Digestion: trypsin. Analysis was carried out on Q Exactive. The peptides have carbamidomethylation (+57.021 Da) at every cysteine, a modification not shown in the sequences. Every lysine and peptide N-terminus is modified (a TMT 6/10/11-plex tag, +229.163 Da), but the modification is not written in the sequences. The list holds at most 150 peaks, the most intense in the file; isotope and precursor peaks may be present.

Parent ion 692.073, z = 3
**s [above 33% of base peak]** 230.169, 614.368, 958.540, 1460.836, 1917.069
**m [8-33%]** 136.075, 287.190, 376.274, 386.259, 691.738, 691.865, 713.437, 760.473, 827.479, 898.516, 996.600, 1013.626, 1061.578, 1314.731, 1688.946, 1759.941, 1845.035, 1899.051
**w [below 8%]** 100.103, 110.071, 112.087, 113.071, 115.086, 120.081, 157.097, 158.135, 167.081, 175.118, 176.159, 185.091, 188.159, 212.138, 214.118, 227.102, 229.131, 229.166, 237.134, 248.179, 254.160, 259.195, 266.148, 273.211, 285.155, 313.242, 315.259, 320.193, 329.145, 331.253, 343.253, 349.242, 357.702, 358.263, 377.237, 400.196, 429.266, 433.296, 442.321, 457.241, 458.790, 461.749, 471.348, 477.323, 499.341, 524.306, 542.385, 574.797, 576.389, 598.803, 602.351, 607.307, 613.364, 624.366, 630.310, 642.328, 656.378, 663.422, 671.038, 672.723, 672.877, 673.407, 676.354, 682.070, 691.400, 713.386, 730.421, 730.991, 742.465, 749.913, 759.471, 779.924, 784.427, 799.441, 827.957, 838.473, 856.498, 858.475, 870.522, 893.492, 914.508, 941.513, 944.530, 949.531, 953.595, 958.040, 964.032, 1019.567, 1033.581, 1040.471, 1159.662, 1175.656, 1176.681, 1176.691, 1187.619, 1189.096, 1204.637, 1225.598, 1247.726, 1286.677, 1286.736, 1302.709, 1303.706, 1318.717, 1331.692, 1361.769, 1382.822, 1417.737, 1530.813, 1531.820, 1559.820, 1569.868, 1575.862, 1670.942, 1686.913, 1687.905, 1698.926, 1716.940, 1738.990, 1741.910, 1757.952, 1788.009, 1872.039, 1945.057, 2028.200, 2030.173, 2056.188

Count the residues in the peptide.
It contains 15 residues.

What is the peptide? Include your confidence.
GVLDVNAYPRPSVTK
Posterior probability: 99%
Could also be: none close

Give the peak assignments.
112.087 imm R-NH3 | 136.075 imm Y | 157.097 internal PS-CO | 167.081 internal PS-H2O | 185.091 internal PS | 214.118 internal VN | 230.169 whole tag | 254.160 internal PR | 259.195 a1 | 285.155 internal VNA | 287.190 b1 | 329.145 internal DVN | 358.263 a2 | 376.274 y1 | 386.259 b2 | 458.790 y6²⁺ | 471.348 a3 | 477.323 y2 | 499.341 b3 | 576.389 y3 | 614.368 b4 | 624.366 y9²⁺ | 663.422 y4 | 672.877 y10-NH3²⁺ | 713.437 b5 | 742.465 y5-H2O | 749.913 b12²⁺ | 760.473 y5 | 779.924 y12-NH3²⁺ | 799.441 b13²⁺ | 827.479 b6 | 870.522 a7 | 898.516 b7 | 996.600 y7-NH3 | 1013.626 y7 | 1033.581 a8 | 1061.578 b8 | 1159.662 y8-NH3 | 1176.691 y8 | 1247.726 y9 | 1286.736 a10 | 1314.731 b10 | 1361.769 y10 | 1460.836 y11 | 1575.862 y12 | 1670.942 y13-H2O | 1688.946 y13 | 1698.926 b14 | 1788.009 y14

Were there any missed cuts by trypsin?
None.

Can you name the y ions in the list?
y1, y2, y3, y4, y5, y6, y7, y8, y9, y10, y11, y12, y13 and y14.

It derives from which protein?
Endophilin-B1 (NEMVEDRAFT_v1g169360, A7SDK8), residues 276 to 290.

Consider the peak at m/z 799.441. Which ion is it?
At m/z 799.441 the ion is b13²⁺, which denotes the first 13 residues (GVLDVNAYPRPSV), charge 2+.